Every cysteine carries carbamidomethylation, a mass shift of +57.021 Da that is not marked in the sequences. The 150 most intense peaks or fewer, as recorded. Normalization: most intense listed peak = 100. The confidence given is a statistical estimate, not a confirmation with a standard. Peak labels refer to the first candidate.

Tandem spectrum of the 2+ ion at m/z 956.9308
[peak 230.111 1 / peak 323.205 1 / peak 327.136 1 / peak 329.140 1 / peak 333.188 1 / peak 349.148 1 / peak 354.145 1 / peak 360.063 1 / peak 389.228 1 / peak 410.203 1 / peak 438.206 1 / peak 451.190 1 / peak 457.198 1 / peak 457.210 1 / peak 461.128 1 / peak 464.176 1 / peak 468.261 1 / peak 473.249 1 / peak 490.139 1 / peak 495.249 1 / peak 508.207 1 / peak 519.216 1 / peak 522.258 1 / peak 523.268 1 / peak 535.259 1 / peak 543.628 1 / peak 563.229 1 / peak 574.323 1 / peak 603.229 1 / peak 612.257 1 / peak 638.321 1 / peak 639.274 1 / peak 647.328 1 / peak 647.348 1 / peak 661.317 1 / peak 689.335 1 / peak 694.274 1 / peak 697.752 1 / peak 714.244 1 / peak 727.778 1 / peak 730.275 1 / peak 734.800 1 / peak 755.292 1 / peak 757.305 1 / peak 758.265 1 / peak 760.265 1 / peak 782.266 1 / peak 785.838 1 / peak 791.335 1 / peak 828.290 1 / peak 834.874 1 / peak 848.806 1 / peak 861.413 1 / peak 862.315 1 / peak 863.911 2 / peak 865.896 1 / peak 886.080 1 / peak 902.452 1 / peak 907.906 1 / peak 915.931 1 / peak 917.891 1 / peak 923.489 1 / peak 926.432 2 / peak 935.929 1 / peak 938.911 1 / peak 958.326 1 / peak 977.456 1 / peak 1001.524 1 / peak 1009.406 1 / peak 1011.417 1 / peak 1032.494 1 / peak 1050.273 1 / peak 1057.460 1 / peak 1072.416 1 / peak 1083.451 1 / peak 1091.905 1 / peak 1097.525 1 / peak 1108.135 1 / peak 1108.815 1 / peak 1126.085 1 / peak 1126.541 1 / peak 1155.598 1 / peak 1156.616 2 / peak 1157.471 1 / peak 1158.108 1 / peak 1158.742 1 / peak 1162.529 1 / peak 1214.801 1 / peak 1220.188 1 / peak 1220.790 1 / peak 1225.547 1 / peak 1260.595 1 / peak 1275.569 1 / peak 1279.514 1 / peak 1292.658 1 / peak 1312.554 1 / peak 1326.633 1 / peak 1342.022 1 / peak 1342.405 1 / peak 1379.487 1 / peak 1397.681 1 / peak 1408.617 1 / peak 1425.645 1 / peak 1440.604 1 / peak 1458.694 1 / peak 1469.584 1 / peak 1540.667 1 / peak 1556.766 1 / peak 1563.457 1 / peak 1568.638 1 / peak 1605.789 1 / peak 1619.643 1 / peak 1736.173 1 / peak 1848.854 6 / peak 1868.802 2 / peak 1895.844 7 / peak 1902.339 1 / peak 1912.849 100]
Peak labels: b4-NH3 = 490.139, b10 2+ = 563.229, y5 = 574.323, y12-NH3 2+ = 638.321, y6 = 689.335, b6-CH4SO = 694.274, a6 = 730.275, b13 2+ = 734.800, b6 = 758.265, b14 2+ = 791.335, y8 = 902.452, y9 = 1001.524, b9 = 1011.417, y11 = 1155.598, y12 = 1292.658, y15 = 1605.789
First choice: CM(+15.99)AQNHPGVNVDELGQK (60%)
Observed mass: 1911.847 Da

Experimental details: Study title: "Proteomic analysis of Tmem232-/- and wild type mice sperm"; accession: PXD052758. Source species: Mus musculus. Conditions of this sample: material: sperm from caudal epididymis; time: 8 weeks old; multiplexed genotypes: Tmem232 knockout and wild type. Protein cleavage by trypsin. The instrument in this experiment was timsTOF Pro. Fragment peaks have been charge-reduced to 1+ wherever their charge could be determined.